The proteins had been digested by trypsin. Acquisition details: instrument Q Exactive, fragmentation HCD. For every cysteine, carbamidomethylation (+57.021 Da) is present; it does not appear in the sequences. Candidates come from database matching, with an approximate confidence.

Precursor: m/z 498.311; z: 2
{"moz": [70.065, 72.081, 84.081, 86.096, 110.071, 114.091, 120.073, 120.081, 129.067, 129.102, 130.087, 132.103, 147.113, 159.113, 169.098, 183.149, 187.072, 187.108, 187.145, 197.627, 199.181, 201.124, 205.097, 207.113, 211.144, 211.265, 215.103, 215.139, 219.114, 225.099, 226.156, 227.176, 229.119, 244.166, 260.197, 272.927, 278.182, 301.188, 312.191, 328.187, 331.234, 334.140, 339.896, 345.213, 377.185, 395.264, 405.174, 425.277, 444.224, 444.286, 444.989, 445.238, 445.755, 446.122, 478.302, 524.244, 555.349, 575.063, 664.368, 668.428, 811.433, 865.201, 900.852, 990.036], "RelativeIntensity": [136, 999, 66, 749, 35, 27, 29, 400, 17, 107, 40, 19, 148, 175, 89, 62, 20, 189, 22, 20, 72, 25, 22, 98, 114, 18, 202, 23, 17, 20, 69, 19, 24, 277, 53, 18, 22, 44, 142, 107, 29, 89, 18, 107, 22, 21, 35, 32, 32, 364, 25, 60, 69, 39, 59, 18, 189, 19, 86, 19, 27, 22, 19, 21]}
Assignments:
147.113  y1 +K
244.166  y2 +P
345.213  y3 +T
555.349  y5 +PI
278.182  y5++
668.428  y6 +I
215.103  b2 +VD
328.187  b3 +L
129.102  y1-H2O
130.087  y1-NH3
226.156  y2-H2O
187.108  a2
183.149  int IP-CO
187.145  int IT-CO
199.181  int LI-CO
201.124  int DL-CO
211.144  int IP
215.139  int IT
227.176  int LI
229.119  int DL
312.191  int PIT
425.277  int IPIT
70.065  Imm-P
72.081  Imm-V
84.081  Imm-K-NH3
86.096  Imm-L/I
Best candidate: VDLIPITPK
Certainty: 99%
Also possible: -
Chemical formula: C47H82N10O13
Bond coverage: 6 of 8
Observed mass: 994.607 Da
Residues whose order the peaks leave open: V1-D2, P5-I6
Looks chimeric with: VSFGEFALK [z=2] - y2 260.197, y3 331.234, y4 478.302, y6 664.368, y7 811.433